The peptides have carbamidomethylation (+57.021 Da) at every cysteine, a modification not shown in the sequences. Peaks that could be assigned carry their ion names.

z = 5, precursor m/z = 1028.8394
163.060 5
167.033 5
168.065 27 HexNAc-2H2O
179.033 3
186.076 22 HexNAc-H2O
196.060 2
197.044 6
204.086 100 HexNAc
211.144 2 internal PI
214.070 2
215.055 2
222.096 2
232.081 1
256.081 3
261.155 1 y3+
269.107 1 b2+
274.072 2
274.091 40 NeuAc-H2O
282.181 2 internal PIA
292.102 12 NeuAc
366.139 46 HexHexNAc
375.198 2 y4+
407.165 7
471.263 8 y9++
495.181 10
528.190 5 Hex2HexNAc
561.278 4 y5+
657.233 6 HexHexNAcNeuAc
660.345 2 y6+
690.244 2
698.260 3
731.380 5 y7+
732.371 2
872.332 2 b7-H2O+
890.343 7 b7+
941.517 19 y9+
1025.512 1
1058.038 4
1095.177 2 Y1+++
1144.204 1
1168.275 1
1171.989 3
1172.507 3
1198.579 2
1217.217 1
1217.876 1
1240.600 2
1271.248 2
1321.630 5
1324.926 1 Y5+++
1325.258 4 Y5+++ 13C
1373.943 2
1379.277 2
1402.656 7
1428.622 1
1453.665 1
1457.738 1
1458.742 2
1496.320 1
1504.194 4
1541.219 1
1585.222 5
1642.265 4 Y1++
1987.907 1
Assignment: MHYDQSQPPYYN[Glycan:HexNAc4Hex5Fuc1NeuAc1]VTAMNVPIAVWNGGK
Estimated confidence: highly likely
Runners-up: n/a
Mods: an N-glycan of composition HexNAc4Hex5Fuc1NeuAc1 on N12
Molecular formula: C218H331N41O97S2
Precursor mass error: -1.2 ppm
Matched intensity: 74%
Precursor neutral mass: 5139.161 Da

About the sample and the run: Proteins digested either in solution (ISD) or by protein aggregation capture (PAC); optional plasma pretreatments coded SMSC and RPR; LC-MS/MS proteomics. The digestion used trypsin. Fragmented using HCD.